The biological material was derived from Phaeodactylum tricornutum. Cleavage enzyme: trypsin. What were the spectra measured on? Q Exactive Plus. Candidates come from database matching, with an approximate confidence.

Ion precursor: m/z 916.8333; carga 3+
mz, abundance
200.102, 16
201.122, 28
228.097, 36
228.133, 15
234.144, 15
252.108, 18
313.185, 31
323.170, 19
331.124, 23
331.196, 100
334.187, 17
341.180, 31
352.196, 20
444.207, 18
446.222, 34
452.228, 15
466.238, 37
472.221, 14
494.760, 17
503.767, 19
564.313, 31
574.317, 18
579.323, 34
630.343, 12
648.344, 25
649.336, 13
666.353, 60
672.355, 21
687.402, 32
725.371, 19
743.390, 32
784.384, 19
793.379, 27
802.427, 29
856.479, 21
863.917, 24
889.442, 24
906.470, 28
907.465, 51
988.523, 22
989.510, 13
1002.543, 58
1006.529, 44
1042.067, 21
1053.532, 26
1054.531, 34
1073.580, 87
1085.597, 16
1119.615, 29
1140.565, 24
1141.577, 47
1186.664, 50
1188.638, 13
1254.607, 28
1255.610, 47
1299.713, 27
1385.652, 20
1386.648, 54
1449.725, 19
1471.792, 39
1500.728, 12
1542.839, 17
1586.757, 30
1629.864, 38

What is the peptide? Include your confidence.
#1 ITHNLSPGSVISAGDLLASLDLKDPSK (prob. 0.99)

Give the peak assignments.
mz,ion
331.196,y3
1073.580,y10
666.353,b6
1002.543,y9
907.465,b9
1186.664,y11
1006.529,b10
1471.792,y14
1629.864,y16
466.238,b4
579.323,b5
446.222,y4
687.402,y6
313.185,y3-18
341.180,int. KDP
1119.615,b11
802.427,y7
201.122,int. LS
648.344,b6-18
889.442,b9-18
331.124,int. SAGD
988.523,b10-18
1042.067,y21^2
352.196,b3
503.767,b10^2
725.371,b15^2
1449.725,b15
574.317,y5
252.108,int. HN
494.760,b10-18^2
1542.839,y15
334.187,b3-18
234.144,y2
228.133,int. NL
989.510,b10-17
649.336,b6-17
1188.638,b12-18
630.343,b13-18^2

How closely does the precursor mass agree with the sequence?
Error in ppm: +2.7 (calculated m/z 916.8308).

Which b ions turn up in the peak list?
b3, b4, b5, b6, b9, b10, b11 and b15.